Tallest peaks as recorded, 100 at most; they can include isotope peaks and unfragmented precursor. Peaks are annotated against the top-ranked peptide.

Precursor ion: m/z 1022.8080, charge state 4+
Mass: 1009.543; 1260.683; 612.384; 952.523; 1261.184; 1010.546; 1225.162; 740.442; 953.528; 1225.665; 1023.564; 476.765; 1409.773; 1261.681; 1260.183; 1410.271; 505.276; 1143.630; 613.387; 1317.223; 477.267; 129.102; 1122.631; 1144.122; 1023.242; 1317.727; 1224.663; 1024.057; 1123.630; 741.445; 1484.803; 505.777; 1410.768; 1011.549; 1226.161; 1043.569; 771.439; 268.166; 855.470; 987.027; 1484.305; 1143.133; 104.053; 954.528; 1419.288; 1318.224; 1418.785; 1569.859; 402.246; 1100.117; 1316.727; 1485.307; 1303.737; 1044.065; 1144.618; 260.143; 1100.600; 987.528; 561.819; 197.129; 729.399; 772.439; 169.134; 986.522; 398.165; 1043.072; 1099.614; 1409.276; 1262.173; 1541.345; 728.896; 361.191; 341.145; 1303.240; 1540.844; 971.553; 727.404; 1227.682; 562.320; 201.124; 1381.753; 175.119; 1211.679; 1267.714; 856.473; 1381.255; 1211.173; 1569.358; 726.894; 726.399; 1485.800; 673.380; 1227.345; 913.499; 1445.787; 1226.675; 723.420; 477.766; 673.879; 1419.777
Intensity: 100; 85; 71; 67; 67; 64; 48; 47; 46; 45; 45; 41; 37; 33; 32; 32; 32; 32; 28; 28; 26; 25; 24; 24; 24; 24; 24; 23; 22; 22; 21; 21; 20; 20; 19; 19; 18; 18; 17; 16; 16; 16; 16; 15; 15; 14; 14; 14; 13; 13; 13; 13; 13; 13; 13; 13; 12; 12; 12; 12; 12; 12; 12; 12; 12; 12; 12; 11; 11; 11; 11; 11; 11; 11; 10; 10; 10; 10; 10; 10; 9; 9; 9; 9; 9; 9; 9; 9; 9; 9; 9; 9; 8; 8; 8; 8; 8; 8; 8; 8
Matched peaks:
175.119: y1
402.246: y3
612.384: y5
740.442: y6
855.470: y7
952.523: y8
476.765: y8^2+
1009.543: y9
505.276: y9^2+
1122.631: y10
561.819: y10^2+
986.522: y18^2+
1043.072: y19^2+
1099.614: y20^2+
1143.133: y21^2+
1224.663: y22^2+
1260.183: y23^2+
1316.727: y24^2+
1409.276: y26^2+
260.143: b2
361.191: b3
771.439: b7
971.553: b9
728.896: b15^2+
723.420: y6-NH3
1409.773: b28-NH3^2+
201.124: int TV
268.166: int LGP
341.145: int PDQ
398.165: int GPDQ
104.053: immonium M
477.267: y8^2+ M+1
477.766: y8^2+ M+2
505.777: y9^2+ M+1
562.320: y10^2+ M+1
613.387: y5 M+1
729.399: b15^2+ M+1
741.445: y6 M+1
772.439: b7 M+1
856.473: y7 M+1
953.528: y8 M+1
954.528: y8 M+2
987.027: y18^2+ M+1
987.528: y18^2+ M+2
1010.546: y9 M+1
1011.549: y9 M+2
1043.569: y19^2+ M+1
1044.065: y19^2+ M+2
1100.117: y20^2+ M+1
1123.630: y10 M+1
1143.630: y21^2+ M+1
1144.122: y21^2+ M+2
1144.618: y21^2+ M+3
1225.162: y22^2+ M+1
1225.665: y22^2+ M+2
1226.161: y22^2+ M+3
1260.683: y23^2+ M+1
1261.184: y23^2+ M+2
1261.681: y23^2+ M+3
1317.223: y24^2+ M+1
1317.727: y24^2+ M+2
1318.224: y24^2+ M+3
1410.271: b28-NH3^2+ M+1
1410.768: b28-NH3^2+ M+2
Candidates, best first: {"MKTPITVTVTGAAGQIAYSLLFRIASGSMLGPDQPINLR": 0.99}
Modifications: none; Formula: C182H303N49O53S2; Calculated monoisotopic mass: 4087.1962 Da; Precursor error: +1.6 ppm; Matched intensity: 78%; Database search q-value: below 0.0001; Protein's organism: Akkermansia muciniphila; Precursor neutral mass: 4087.203 Da; Stretches of unproven order: M1-K2, P4-V7, T8-V9, T10-A13, G14-Q15, F22-M29, P35-I36, N37-L38

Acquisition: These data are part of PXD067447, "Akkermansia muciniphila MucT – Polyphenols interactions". organism=Akkermansia muciniphila ATCC BAA-835. Sample details: strain: MucT (ATCC BAA-835); material: cells; medium: basal medium; treatment: vehicle control; time: 21 h. Proteolytic enzyme: trypsin. Fragmentation by HCD; spectra measured on Orbitrap Exploris 480.